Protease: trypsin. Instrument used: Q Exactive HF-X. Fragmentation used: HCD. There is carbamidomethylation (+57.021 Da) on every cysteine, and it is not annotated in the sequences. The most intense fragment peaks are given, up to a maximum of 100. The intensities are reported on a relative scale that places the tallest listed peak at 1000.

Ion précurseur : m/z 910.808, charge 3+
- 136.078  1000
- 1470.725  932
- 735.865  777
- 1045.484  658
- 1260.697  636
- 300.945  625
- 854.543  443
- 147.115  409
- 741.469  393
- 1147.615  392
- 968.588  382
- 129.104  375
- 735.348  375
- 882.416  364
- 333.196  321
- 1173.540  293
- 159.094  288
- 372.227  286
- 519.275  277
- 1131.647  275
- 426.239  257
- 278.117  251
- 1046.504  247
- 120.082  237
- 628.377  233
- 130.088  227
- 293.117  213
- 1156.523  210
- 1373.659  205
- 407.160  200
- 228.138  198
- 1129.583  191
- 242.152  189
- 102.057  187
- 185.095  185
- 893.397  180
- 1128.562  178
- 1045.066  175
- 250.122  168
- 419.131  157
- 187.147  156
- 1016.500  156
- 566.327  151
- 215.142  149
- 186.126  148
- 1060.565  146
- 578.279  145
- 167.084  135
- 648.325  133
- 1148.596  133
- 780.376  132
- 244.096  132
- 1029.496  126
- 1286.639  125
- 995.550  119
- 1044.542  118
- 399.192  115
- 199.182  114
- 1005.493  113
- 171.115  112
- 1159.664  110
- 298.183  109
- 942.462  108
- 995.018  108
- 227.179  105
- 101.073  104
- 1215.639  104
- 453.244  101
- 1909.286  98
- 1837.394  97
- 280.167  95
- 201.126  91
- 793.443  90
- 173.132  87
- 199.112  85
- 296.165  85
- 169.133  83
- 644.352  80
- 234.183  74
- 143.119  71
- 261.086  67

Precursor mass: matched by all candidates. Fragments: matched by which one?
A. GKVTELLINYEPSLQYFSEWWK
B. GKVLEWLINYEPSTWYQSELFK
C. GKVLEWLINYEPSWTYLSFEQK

A = GKVTELLINYEPSLQYFSEWWK. Match counts for b and y ions: 19 for A, 2 for B and 2 for C.

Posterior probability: 99%
Interpreted peaks: immonium Q (101.07), immonium E (102.06), immonium F (120.08), y1-H2O (129.10), y1-NH3 (130.09), immonium Y (136.08), y1 (147.12), immonium W (159.09), internal-PS-H2O (167.08), internal-VT-CO (173.13), internal-PS (185.10), b2 (186.13), internal-LL-CO (199.18), internal-VT (201.13), internal-LL (227.18), internal-IN (228.14), internal-LQ (242.15), internal-NY-CO (250.12), internal-NY (278.12), internal-YE (293.12), y2 (333.20), internal-NYE (407.16), internal-PSLQ (426.24), y3 (519.28), b10^2+ (566.33), y8-H2O^2+ (578.28), b6 (628.38), y4 (648.33), y5 (735.35), y11^2+ (735.87), b7 (741.47), b8 (854.54), y6 (882.42), b9 (968.59), y7 (1045.48), b10 (1131.65), y8-NH3 (1156.52), y8 (1173.54), b11 (1260.70), y9 (1286.64), y10 (1373.66), y11 (1470.73)